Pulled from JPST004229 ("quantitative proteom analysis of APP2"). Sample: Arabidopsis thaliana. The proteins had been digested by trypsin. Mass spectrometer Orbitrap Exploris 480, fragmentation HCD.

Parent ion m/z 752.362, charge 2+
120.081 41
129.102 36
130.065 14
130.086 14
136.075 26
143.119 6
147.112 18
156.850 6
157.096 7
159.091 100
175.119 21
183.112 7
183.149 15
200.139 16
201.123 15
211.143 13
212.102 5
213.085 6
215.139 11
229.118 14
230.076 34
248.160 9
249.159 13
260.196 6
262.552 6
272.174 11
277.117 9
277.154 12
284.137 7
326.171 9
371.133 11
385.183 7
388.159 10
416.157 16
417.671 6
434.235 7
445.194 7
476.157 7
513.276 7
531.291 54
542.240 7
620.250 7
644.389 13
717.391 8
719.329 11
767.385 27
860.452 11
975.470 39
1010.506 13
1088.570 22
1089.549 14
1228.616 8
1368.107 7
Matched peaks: y1 +K (147.11), y2 +T (248.16), y3 +W (434.24), y4 +P (531.29), y7 +TDL (860.45), y8 +D (975.47), y9 +I (1088.57), b2 +DN (230.08), b3 +W (416.16), y1-H2O (129.10), y1-NH3 (130.09), y4-H2O (513.28), a3 (388.16), int LP-CO (183.15), int ID-CO (201.12), int LP (211.14), int ID (229.12), int PW (284.14), int DLP (326.17), int PWT (385.18), int IDTD (445.19), imm. W (159.09)
Best candidate: DNWIDTDLPWTK
Probability: 0.99
PTMs: none; Chemical formula: C69H98N16O22; Theoretical neutral mass: 1502.7042 Da; Matched intensity: 56%; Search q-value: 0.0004; Precursor neutral mass: 1502.709 Da; Residues whose order the peaks leave open: D1-N2, T6-L8